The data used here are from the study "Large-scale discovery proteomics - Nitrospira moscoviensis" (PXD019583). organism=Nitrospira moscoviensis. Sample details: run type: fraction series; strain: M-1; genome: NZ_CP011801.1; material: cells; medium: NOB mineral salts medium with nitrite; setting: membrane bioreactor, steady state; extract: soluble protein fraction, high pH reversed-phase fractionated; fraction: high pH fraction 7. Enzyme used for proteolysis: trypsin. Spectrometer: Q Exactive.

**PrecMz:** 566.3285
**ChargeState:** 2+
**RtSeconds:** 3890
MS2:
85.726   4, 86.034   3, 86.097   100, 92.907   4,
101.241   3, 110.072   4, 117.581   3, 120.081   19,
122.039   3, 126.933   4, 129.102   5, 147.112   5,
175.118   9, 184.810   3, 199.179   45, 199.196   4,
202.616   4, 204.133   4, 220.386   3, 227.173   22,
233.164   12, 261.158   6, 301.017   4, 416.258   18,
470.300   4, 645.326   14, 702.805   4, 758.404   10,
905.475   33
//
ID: IIFINDAGLR - 99%
Molecular formula: C52H86N14O14; Calculated monoisotopic mass: 1130.6448 Da; Mass error: -2.1 ppm; Share of listed intensity explained: 81%; Source protein: histidine kinase (NITMOv2_3991, A0A0K2GHE1); Protein positions: 308-317; Neutral mass: 1130.642 Da
Annotation: 86.10 [L/I immonium], 120.08 [F immonium], 175.12 [y1], 199.18 [a2], 227.17 [b2], 233.16 [internal-IF-CO], 261.16 [internal-IF], 416.26 [y4], 645.33 [y6], 758.40 [y7], 905.48 [y8]